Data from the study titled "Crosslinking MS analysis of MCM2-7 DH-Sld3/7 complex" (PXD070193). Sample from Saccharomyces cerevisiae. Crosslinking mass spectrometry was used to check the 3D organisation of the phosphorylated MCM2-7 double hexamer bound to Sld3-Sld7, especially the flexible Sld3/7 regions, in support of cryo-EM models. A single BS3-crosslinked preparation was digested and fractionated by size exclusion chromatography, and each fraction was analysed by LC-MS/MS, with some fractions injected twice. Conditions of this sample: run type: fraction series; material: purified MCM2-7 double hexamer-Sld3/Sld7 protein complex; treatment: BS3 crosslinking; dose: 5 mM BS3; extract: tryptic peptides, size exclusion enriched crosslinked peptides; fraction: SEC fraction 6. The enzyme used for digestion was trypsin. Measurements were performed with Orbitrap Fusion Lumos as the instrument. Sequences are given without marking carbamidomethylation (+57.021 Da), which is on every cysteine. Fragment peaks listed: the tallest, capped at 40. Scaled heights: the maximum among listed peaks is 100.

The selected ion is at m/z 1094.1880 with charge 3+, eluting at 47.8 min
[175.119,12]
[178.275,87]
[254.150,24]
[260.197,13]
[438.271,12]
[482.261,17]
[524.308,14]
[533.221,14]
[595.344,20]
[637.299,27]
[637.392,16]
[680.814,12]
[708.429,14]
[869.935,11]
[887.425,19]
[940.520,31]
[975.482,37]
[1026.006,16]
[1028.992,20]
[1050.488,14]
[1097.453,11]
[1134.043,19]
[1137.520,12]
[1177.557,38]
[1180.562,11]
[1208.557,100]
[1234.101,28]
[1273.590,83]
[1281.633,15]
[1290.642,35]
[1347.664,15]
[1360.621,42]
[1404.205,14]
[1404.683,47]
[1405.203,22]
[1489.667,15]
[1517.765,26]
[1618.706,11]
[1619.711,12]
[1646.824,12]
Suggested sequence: MSFDRPEIYSAPVLQGESPNDDDNTEIIK
Estimated confidence: 0.60
Lower-ranked matches: -
Neutral mass: 3279.542 Da
Identified fragments: y2 260.197, PVLQ internal 438.271, y11²⁺ 637.299, y12²⁺ 680.814, y11 1273.590, y12 1360.621, y13 1489.667